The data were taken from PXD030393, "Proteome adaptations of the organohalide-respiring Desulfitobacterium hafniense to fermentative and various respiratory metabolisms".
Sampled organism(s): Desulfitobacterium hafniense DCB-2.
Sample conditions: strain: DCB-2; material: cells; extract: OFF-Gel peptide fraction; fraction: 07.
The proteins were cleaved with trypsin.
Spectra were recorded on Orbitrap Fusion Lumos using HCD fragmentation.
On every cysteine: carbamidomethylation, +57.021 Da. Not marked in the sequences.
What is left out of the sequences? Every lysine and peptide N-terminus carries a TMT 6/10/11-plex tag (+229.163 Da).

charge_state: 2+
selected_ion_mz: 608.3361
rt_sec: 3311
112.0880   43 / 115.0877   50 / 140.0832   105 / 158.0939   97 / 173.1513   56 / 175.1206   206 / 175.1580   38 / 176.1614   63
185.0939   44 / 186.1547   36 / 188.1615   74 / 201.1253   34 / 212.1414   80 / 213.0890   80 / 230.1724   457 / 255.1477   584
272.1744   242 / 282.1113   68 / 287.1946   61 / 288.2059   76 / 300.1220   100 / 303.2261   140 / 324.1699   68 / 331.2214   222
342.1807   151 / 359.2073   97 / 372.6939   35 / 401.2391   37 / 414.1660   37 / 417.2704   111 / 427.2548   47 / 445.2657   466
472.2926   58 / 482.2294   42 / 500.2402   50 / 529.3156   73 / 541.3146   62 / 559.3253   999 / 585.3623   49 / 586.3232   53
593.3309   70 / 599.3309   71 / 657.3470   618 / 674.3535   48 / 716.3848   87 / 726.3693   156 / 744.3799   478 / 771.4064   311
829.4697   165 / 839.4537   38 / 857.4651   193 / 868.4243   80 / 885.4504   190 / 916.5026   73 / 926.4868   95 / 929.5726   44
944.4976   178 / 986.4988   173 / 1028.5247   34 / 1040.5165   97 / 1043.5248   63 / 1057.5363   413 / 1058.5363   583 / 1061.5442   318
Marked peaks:
mz,ion
175.1206,y1 +R
272.1744,y2 +P
359.2073,y3 +S
472.2926,y4 +L
559.3253,y5 +S
674.3535,y6 +D
771.4064,y7 +P
885.4504,y8 +N
331.2214,b1 +T
445.2657,b2 +N
657.3470,b4 +PD
744.3799,b5 +S
857.4651,b6 +L
944.4976,b7 +S
158.0939,y1-NH3
255.1477,y2-NH3
342.1807,y3-NH3
541.3146,y5-H2O
868.4243,y8-NH3
427.2548,b2-H2O
726.3693,b5-H2O
839.4537,b6-H2O
926.4868,b7-H2O
303.2261,a1
417.2704,a2
716.3848,a5
829.4697,a6
916.5026,a7
599.3309,parent-H2O^2
185.0939,internal SP
201.1253,internal SL
213.0890,internal PD
282.1113,internal PDS-H2O
300.1220,internal PDS
414.1660,internal NPDS
500.2402,internal PDSLS
112.0880,R-NH3 immonium
230.1724,intact tag
Best match: TNPDSLSPR
Match confidence: 0.99
Close rivals: none in contention
Chemical formula: C48[13C]4H87N14[15N]O18; Share of listed intensity explained: 72%; From protein: Branched-chain-amino-acid aminotransferase (ilvE, B8FU94); Position in protein: 141-149; Species: Desulfitobacterium hafniense; Order not fixed by the main ion series: none